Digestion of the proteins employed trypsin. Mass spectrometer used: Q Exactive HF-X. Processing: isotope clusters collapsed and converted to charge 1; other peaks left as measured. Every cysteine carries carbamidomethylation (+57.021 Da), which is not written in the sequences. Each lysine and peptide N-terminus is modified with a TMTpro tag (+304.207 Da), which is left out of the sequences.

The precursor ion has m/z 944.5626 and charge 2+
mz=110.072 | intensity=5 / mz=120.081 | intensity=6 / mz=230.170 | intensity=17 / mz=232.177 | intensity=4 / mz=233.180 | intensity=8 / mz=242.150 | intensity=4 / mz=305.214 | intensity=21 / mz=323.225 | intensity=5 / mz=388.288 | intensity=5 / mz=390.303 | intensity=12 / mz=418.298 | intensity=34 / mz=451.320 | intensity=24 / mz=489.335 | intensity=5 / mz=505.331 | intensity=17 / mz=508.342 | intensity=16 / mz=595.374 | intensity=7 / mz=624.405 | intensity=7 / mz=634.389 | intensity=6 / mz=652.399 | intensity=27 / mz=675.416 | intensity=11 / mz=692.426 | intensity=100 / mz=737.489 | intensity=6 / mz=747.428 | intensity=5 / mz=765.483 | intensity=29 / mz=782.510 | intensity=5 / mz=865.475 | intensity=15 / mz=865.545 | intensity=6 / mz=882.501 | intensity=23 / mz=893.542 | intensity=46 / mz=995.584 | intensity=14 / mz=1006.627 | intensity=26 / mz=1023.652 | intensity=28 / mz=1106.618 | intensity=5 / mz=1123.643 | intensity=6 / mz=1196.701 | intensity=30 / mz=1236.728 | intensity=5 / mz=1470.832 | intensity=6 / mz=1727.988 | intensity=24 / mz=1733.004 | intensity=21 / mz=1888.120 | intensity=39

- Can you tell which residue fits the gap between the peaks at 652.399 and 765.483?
  Observed difference: 113.084. Matching residue: leucine or isoleucine (L/I). Residue mass: 113.084.

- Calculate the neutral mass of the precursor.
  1887.111 Da = 2 × (m/z − 1.00728).

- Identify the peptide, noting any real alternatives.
  LSFLQLW(kyn)PSGK
Assignment confidence: 0.90

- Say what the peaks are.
  120.081 Imm-F; 242.150 internal LQ; 305.214 cleaved tag; 390.303 a1+; 418.298 b1+; 451.320 y1+; 505.331 b2+; 508.342 y2+; 595.374 y3+; 624.405 a3+; 634.389 b3-H2O+; 652.399 b3+; 692.426 y4+; 737.489 a4+; 765.483 b4+; 865.475 y5-NH3+; 865.545 a5+; 882.501 y5+; 893.542 b5+; 995.584 y6+; 1006.627 b6+; 1106.618 y7-NH3+; 1123.643 y7+; 1196.701 b7+; 1236.728 y8+; 1470.832 y10+; 1888.120 precursor+

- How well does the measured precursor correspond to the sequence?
  Error -0.5 ppm vs. calculated m/z 944.5630.

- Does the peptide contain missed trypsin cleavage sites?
  No.

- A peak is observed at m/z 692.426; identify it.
  The signal at m/z 692.426 is annotated y4+: the last 4 residues (PSGK), charge 1+.

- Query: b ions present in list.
  b1, b2, b3, b4, b5, b6 and b7.